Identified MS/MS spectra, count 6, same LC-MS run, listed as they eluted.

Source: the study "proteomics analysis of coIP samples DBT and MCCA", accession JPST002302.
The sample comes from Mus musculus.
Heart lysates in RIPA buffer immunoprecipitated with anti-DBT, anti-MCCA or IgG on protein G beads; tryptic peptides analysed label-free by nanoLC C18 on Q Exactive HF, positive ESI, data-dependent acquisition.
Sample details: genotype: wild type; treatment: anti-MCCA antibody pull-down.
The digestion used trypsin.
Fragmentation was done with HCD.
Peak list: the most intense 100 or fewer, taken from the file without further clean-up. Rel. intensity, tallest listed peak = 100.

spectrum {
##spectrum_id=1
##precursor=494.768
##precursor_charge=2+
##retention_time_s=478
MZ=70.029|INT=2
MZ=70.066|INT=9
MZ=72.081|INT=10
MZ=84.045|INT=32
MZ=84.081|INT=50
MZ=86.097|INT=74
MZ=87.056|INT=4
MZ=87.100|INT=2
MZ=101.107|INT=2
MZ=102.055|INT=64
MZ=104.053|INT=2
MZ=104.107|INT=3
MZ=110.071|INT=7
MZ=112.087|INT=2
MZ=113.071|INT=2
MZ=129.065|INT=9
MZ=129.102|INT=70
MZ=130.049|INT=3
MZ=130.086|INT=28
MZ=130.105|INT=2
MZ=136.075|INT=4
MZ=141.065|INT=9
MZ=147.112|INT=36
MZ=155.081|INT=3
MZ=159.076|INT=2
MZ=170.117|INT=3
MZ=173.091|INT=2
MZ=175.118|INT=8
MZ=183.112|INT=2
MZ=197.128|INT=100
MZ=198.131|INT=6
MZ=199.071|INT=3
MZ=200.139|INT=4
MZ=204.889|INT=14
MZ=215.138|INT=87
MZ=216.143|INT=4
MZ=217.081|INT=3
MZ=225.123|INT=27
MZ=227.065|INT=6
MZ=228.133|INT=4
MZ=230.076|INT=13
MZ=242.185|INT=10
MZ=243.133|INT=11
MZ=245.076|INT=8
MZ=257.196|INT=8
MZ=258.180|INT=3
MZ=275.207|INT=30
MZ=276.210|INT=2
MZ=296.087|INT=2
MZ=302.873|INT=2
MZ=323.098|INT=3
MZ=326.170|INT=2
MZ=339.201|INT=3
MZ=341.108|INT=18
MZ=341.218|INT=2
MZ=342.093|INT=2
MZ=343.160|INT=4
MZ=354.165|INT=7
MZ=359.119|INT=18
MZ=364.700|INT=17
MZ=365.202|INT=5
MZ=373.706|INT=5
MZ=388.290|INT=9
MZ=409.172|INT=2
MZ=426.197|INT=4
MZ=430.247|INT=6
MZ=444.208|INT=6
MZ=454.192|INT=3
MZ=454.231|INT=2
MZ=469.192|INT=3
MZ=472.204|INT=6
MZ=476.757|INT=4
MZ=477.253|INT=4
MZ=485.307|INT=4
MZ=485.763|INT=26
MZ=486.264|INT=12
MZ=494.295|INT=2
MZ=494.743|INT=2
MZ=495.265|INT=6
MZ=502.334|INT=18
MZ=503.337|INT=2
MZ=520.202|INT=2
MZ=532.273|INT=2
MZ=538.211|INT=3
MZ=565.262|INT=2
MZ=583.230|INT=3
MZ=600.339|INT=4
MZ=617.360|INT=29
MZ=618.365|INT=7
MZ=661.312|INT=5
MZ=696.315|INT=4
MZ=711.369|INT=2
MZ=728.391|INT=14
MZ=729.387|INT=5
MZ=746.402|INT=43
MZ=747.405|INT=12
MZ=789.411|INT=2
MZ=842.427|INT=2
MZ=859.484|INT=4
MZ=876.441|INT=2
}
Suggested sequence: ELEDNLKK
Probability correct: 0.99
Theoretical neutral mass: 987.5237 Da | Bonds covered: 7 of 7 | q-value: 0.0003 | Neutral mass: 987.521 Da
Fragment ions: y1 = 147.11, y2 = 275.21, y3 = 388.29, y4 = 502.33, y5 = 617.36, y6 = 746.40, y6(2+) = 373.71, y7 = 859.48, y7(2+) = 430.25, b2 = 243.13, b7 = 842.43, y1-18 = 129.10, y1-17 = 130.09, y2-18 = 257.20, y2-17 = 258.18, y4-17 = 485.31, y5-17 = 600.34, y6-18 = 728.39, y6-18(2+) = 364.70, b2-18 = 225.12, b3-18 = 354.17, b4-18 = 469.19, b5-18 = 583.23, b6-18 = 696.32, a1 = 102.06, a2 = 215.14, parent-18(2+) = 485.76, internal NL-28 = 200.14, internal ED-28 = 217.08, internal ED-18 = 227.07, internal NL = 228.13, internal DN = 230.08, internal LK = 242.19, internal ED = 245.08, internal EDN-18 = 341.11, internal DNL = 343.16, internal EDN = 359.12, internal LEDN = 472.20, Imm-E-18 = 84.05, Imm-K-17 = 84.08, Imm-L/I = 86.10, Imm-N = 87.06, Imm-K = 101.11, Imm-L/I+i = 87.10, y1-18+i = 130.11, a2+i = 216.14, y2+i = 276.21, y6-18(2+)+i = 365.20, parent-18(2+)+i = 486.26, y4+i = 503.34, y5+i = 618.37, y6+i = 747.41

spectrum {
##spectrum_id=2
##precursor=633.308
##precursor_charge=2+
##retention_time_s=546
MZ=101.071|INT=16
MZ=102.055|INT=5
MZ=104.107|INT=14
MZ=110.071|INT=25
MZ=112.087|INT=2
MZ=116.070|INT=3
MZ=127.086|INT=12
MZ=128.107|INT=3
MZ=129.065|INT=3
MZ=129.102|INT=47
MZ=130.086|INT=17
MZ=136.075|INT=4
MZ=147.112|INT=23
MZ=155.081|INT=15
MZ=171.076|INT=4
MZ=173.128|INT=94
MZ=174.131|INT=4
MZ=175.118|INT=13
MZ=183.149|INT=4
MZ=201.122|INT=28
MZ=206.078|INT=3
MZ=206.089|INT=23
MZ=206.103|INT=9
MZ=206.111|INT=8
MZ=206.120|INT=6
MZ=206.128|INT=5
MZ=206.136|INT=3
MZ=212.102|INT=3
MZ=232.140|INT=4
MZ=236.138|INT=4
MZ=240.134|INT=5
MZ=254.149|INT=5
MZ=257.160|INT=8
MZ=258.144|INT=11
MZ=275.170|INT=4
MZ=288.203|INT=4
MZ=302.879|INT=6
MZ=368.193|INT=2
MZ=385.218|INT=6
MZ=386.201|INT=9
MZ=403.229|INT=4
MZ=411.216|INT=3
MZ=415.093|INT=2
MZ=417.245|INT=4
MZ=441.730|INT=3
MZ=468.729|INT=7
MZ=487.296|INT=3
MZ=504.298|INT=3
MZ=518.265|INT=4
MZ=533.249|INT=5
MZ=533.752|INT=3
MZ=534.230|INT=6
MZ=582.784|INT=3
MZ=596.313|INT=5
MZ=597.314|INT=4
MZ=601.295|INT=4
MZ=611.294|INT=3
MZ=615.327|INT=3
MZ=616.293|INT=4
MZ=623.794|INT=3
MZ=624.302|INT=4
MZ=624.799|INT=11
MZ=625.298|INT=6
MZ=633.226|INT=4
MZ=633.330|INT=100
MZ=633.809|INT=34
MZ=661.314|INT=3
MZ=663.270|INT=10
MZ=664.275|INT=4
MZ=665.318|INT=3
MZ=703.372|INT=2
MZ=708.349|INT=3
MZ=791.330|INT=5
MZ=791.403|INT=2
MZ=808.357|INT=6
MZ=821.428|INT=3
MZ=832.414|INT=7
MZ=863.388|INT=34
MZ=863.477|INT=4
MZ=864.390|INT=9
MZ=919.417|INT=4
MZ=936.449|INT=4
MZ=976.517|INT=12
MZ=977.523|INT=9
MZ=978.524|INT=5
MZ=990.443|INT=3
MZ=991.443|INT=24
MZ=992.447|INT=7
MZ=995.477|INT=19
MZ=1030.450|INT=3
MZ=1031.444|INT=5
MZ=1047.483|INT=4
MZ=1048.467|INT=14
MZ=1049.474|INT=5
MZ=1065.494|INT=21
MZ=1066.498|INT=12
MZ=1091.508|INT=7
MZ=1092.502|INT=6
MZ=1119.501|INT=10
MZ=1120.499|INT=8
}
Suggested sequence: TVEDRFDQQK
Probability correct: 0.99
Theoretical neutral mass: 1264.6048 Da | Bonds covered: 8 of 9 | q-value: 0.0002 | Neutral mass: 1264.601 Da
Fragment ions: y1 = 147.11, y2 = 275.17, y3 = 403.23, y5 = 665.32, y6 = 821.43, y6(2+) = 411.22, y7 = 936.45, y7(2+) = 468.73, y8 = 1065.49, y8(2+) = 533.25, y9(2+) = 582.78, b2 = 201.12, b5 = 601.30, b7 = 863.39, b8 = 991.44, b9 = 1119.50, y1-18 = 129.10, y1-17 = 130.09, y2-18 = 257.16, y2-17 = 258.14, y3-18 = 385.22, y3-17 = 386.20, y7-17 = 919.42, y8-18 = 1047.48, y8-17 = 1048.47, a2 = 173.13, a9 = 1091.51, parent-18(2+) = 624.30, parent-17(2+) = 624.80, internal DRFD = 534.23, Imm-Q = 101.07, Imm-E = 102.06, Imm-R-17 = 112.09, a2+i = 174.13, y8(2+)+i = 533.75, parent-17(2+)+i = 625.30, b7+i = 864.39, b8+i = 992.45, y8-17+i = 1049.47, y8+i = 1066.50, a9+i = 1092.50, b9+i = 1120.50

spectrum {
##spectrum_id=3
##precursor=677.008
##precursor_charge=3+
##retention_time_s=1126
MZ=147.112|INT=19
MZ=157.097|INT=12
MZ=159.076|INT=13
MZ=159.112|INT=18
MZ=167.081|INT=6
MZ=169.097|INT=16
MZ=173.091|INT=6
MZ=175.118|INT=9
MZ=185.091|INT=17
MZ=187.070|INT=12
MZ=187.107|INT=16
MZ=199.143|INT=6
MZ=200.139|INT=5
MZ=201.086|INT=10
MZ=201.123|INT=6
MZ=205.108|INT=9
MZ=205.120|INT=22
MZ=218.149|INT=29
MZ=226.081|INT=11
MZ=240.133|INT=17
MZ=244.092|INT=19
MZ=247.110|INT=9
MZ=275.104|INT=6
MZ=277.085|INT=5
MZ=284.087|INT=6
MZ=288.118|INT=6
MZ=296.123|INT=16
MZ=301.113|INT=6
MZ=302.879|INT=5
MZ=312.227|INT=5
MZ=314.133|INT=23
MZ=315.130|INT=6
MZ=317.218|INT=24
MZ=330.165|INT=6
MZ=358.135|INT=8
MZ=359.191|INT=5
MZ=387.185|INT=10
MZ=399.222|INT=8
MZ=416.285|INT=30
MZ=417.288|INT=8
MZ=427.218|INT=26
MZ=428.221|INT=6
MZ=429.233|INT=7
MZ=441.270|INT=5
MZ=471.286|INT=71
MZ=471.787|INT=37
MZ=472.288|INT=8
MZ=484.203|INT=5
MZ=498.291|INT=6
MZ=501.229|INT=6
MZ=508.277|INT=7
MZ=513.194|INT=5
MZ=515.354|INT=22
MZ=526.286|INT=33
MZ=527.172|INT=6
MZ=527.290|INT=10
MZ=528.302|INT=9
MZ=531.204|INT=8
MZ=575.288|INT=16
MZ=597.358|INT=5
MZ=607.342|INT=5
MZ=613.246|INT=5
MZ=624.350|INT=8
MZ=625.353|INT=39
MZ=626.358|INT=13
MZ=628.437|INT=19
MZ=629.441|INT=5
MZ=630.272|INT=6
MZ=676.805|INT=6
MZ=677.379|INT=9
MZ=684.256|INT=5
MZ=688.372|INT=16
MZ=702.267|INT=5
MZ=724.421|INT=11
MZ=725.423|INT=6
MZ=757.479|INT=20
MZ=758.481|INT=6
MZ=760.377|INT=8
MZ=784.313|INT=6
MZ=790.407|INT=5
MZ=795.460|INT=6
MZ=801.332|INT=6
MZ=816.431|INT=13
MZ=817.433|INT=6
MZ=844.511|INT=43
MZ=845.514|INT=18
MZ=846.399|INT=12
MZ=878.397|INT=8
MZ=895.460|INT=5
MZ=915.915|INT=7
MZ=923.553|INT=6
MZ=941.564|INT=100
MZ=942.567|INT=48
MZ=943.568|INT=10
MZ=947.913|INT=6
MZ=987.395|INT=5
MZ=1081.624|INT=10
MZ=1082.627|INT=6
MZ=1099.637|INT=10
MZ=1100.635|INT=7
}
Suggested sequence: VSAENENGEGTPSEIVVVAK
Probability correct: 0.99
Theoretical neutral mass: 2028.0011 Da | Bonds covered: 16 of 19 | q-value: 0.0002 | Neutral mass: 2028.002 Da
Fragment ions: y1 = 147.11, y2 = 218.15, y3 = 317.22, y3(2+) = 159.11, y4 = 416.29, y5 = 515.35, y6 = 628.44, y7 = 757.48, y8 = 844.51, y9 = 941.56, y9(2+) = 471.29, y11 = 1099.64, b2 = 187.11, b4 = 387.19, b5 = 501.23, b6 = 630.27, b8 = 801.33, b10 = 987.40, y2-18 = 200.14, y2-17 = 201.12, y9-18 = 923.55, y11-18 = 1081.62, b2-18 = 169.10, b3-18 = 240.13, b5-17 = 484.20, b6-17 = 613.25, b8-17 = 784.31, a4 = 359.19, internal PS-28 = 157.10, internal SA = 159.08, internal PS-18 = 167.08, internal AE-28 = 173.09, internal PS = 185.09, internal GE = 187.07, internal VV = 199.14, internal AE = 201.09, internal EN-18 = 226.08, internal EN = 244.09, internal SAE = 288.12, internal PSE-18 = 296.12, internal ENG = 301.11, internal IVV = 312.23, internal PSE = 314.13, internal AEN = 315.13, internal SEI = 330.17, internal NEN = 358.14, internal PSEI = 427.22, internal SEIV = 429.23, internal EIVV = 441.27, internal PSEIV = 526.29, internal PSEIVV = 625.35, y4+i = 417.29, internal PSEI+i = 428.22, y9(2+)+i = 471.79, y9(2+)+2i = 472.29, internal PSEIV+i = 527.29, internal PSEIVV+i = 626.36, y6+i = 629.44, y7+i = 758.48, y8+i = 845.51, y9+i = 942.57, y9+2i = 943.57, y11-18+i = 1082.63, y11+i = 1100.64

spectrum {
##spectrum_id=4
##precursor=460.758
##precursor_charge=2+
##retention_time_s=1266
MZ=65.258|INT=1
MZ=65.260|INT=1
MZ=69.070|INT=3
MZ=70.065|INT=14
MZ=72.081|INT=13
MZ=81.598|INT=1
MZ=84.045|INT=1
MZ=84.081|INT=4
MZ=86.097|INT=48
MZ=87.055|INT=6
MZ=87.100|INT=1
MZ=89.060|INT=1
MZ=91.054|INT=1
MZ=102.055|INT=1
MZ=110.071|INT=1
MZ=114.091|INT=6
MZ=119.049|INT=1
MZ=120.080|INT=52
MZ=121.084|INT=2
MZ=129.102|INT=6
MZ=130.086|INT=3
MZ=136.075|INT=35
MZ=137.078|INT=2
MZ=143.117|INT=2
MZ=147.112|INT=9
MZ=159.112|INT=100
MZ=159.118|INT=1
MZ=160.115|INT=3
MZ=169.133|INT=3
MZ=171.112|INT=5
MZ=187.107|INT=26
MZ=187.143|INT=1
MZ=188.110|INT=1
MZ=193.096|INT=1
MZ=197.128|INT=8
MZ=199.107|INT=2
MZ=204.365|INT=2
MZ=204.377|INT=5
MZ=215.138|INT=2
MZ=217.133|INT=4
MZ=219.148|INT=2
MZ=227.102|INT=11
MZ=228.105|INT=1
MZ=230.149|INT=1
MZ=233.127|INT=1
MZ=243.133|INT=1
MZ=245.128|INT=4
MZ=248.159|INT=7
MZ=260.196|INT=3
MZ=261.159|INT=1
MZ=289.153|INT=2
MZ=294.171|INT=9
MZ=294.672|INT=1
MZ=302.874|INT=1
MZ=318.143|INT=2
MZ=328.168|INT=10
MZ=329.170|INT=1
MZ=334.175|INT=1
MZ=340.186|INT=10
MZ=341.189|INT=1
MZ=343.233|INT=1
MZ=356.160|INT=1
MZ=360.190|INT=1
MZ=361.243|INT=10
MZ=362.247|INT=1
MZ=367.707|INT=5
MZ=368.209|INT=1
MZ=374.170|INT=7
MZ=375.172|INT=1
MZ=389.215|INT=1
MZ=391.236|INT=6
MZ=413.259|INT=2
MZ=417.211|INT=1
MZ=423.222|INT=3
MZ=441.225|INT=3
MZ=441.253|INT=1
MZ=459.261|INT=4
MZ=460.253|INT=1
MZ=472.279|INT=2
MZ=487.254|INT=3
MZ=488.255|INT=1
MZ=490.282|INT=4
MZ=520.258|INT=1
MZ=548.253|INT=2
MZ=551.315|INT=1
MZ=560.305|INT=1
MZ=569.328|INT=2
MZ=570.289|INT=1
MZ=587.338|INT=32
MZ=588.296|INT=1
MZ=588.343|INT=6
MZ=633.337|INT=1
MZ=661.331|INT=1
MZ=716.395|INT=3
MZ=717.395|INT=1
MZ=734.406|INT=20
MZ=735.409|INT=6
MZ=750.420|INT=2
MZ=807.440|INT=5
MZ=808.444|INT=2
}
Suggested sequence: SVFPELTK
Probability correct: 0.99
Theoretical neutral mass: 919.5015 Da | Bonds covered: 6 of 7 | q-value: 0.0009 | Neutral mass: 919.501 Da
Fragment ions: y1 = 147.11, y2 = 248.16, y3 = 361.24, y4 = 490.28, y5 = 587.34, y5(2+) = 294.17, y6 = 734.41, y6(2+) = 367.71, b2 = 187.11, b3 = 334.18, y1-18 = 129.10, y1-17 = 130.09, y2-18 = 230.15, y3-18 = 343.23, y4-18 = 472.28, y5-18 = 569.33, y6-18 = 716.40, a2 = 159.11, internal LT-28 = 187.14, internal LT-18 = 197.13, internal PE-28 = 199.11, internal LT = 215.14, internal FP-28 = 217.13, internal PE = 227.10, internal EL = 243.13, internal FP = 245.13, internal PEL = 340.19, internal FPE-18 = 356.16, internal FPE = 374.17, internal FPEL = 487.25, Imm-P = 70.07, Imm-V = 72.08, Imm-E-18 = 84.05, Imm-K-17 = 84.08, Imm-L/I = 86.10, Imm-E = 102.06, Imm-F = 120.08, Imm-L/I+i = 87.10, Imm-F+i = 121.08, a2+i = 160.12, b2+i = 188.11, internal PE+i = 228.11, y5(2+)+i = 294.67, internal PEL+i = 341.19, y3+i = 362.25, y6(2+)+i = 368.21, internal FPE+i = 375.17, internal FPEL+i = 488.26, y5+i = 588.34, y6-18+i = 717.40, y6+i = 735.41

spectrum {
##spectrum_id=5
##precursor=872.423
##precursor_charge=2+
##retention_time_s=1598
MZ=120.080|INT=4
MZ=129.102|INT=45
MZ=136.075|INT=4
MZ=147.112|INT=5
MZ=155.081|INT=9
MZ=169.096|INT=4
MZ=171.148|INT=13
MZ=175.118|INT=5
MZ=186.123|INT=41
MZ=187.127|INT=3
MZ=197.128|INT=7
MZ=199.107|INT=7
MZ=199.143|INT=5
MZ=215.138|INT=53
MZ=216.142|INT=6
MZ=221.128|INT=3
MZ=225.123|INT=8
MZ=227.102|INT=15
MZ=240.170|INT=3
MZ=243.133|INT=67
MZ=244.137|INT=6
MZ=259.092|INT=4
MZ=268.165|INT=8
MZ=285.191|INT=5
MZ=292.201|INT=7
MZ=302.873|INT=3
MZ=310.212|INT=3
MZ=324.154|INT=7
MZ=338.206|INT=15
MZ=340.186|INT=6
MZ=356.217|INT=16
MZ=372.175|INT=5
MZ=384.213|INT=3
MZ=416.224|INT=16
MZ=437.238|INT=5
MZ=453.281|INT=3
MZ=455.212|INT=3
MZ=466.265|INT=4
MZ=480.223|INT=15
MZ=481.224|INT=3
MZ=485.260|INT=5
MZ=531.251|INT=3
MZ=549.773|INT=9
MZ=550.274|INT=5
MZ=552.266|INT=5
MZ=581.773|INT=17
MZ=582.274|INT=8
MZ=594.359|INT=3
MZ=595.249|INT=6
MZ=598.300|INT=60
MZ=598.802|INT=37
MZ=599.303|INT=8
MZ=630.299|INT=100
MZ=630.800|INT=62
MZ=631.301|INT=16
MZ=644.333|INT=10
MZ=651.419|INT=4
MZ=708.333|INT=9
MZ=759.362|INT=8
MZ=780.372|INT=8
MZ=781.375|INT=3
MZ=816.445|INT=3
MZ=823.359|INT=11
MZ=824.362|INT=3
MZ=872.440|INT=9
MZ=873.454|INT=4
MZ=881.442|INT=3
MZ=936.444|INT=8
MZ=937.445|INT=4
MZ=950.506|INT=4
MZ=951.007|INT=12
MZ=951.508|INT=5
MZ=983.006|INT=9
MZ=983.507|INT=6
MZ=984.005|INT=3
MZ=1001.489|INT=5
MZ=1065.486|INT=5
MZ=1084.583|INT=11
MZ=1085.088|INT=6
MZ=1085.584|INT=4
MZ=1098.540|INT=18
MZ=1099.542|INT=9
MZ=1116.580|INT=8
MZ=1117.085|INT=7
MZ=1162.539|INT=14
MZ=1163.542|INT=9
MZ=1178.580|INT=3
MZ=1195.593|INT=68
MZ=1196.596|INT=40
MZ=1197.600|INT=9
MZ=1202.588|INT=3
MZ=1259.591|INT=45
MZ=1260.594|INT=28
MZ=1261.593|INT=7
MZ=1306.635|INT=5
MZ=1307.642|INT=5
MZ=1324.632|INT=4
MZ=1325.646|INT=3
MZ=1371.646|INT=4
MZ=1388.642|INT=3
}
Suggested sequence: EILEPPEIDLDASM[Oxidation]R
Probability correct: 0.99
Theoretical neutral mass: 1742.8397 Da | Bonds covered: 11 of 14 | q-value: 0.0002 | Neutral mass: 1742.831 Da
Fragment ions: y1 = 175.12, y4 = 480.22, y5 = 595.25, y6 = 708.33, y7 = 823.36, y8 = 936.44, y9 = 1065.49, y10 = 1162.54, y10(2+) = 581.77, y11 = 1259.59, y11(2+) = 630.30, y12 = 1388.64, b2 = 243.13, b3 = 356.22, b4 = 485.26, y4-64 = 416.22, y5-64 = 531.25, y6-64 = 644.33, y7-64 = 759.36, y8-64 = 872.44, y9-64 = 1001.49, y10-64 = 1098.54, y10-64(2+) = 549.77, y11-64 = 1195.59, y11-64(2+) = 598.30, y12-64 = 1324.63, b2-18 = 225.12, b3-18 = 338.21, a2 = 215.14, internal EP-28 = 199.11, internal EP = 227.10, internal EPP = 324.15, internal LEP = 340.19, internal LEPP = 437.24, internal PEID = 455.21, internal PPEID = 552.27, a2+i = 216.14, b2+i = 244.14, y4+i = 481.22, y10-64(2+)+i = 550.27, y10(2+)+i = 582.27, y11-64(2+)+i = 598.80, y11-64(2+)+2i = 599.30, y11(2+)+i = 630.80, y11(2+)+2i = 631.30, y7+i = 824.36, y8+i = 937.45, y10-64+i = 1099.54, y10+i = 1163.54, y11-64+i = 1196.60, y11-64+2i = 1197.60, y11+i = 1260.59, y11+2i = 1261.59, y12-64+i = 1325.65

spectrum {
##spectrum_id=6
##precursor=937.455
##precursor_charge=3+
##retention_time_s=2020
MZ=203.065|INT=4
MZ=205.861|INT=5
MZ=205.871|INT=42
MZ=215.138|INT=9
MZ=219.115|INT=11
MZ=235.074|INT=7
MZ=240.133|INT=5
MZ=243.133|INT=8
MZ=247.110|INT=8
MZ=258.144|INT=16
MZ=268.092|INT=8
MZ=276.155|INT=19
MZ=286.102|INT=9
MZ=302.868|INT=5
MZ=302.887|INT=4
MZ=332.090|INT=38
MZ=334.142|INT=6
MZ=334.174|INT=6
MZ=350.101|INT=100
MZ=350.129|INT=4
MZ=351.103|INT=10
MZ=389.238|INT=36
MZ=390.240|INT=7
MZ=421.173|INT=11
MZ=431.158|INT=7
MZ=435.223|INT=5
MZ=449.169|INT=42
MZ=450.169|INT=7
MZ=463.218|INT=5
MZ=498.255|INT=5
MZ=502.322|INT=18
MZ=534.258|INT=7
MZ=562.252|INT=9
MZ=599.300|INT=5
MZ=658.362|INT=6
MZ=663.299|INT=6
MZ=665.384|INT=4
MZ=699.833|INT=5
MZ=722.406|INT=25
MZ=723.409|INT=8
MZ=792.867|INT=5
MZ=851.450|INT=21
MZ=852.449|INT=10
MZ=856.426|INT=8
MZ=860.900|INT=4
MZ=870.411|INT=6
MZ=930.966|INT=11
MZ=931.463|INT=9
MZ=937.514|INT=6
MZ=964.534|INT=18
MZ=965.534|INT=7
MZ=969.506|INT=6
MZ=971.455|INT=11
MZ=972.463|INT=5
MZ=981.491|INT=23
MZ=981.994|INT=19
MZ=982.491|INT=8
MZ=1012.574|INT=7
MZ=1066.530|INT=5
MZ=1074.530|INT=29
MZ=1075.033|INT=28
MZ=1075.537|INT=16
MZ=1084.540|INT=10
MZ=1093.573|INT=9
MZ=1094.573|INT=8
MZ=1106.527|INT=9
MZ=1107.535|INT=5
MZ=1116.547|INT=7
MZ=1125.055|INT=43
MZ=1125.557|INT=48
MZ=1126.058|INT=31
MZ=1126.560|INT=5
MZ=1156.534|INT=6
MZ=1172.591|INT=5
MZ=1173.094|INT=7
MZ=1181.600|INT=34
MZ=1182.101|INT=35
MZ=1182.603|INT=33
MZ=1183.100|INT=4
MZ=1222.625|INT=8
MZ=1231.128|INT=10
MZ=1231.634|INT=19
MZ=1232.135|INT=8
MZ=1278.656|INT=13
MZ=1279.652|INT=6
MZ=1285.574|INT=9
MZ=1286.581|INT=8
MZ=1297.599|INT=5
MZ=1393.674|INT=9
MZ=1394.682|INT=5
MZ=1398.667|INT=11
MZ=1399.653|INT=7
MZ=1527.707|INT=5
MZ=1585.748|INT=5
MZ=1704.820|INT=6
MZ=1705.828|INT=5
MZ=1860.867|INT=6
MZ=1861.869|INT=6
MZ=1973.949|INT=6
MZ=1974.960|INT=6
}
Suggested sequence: DSM[Oxidation]VLTWTRPVDDGGAEIEGYILEK
Probability correct: 0.99
Theoretical neutral mass: 2809.3480 Da | Bonds covered: 18 of 24 | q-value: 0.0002 | Neutral mass: 2809.343 Da
Fragment ions: y2 = 276.16, y3 = 389.24, y4 = 502.32, y5 = 665.38, y6 = 722.41, y7 = 851.45, y8 = 964.53, y9 = 1093.57, y12 = 1278.66, y13 = 1393.67, y16 = 1704.82, y17(2+) = 930.97, y18(2+) = 981.49, y19(2+) = 1074.53, y20(2+) = 1125.06, y21(2+) = 1181.60, y22(2+) = 1231.13, b2 = 203.07, b3 = 350.10, b4 = 449.17, b5 = 562.25, b6 = 663.30, b9 = 1106.53, y2-18 = 258.14, y20-17(2+) = 1116.55, y21-18(2+) = 1172.59, y22-17(2+) = 1222.63, b3-64 = 286.10, b3-18 = 332.09, b4-18 = 431.16, b5-64 = 498.26, b6-64 = 599.30, b18-18(2+) = 971.46, a4 = 421.17, a5 = 534.26, internal LT = 215.14, internal M[Oxidation]V-28 = 219.12, internal SM[Oxidation] = 235.07, internal EI = 243.13, internal M[Oxidation]V = 247.11, internal SM[Oxidation]V = 334.14, internal GYI = 334.17, internal YIL = 390.24, internal IEGY = 463.22, b3+i = 351.10, b4+i = 450.17, y6+i = 723.41, y7+i = 852.45, y17(2+)+i = 931.46, y8+i = 965.53, y18(2+)+i = 981.99, y18(2+)+2i = 982.49, y19(2+)+i = 1075.03, y19(2+)+2i = 1075.54, y9+i = 1094.57, b9+i = 1107.54, y20(2+)+i = 1125.56, y20(2+)+2i = 1126.06, y20(2+)+3i = 1126.56, y21-18(2+)+i = 1173.09, y21(2+)+i = 1182.10, y21(2+)+2i = 1182.60, y21(2+)+3i = 1183.10, y22(2+)+i = 1231.63, y22(2+)+2i = 1232.14, y12+i = 1279.65, y13+i = 1394.68, y16+i = 1705.83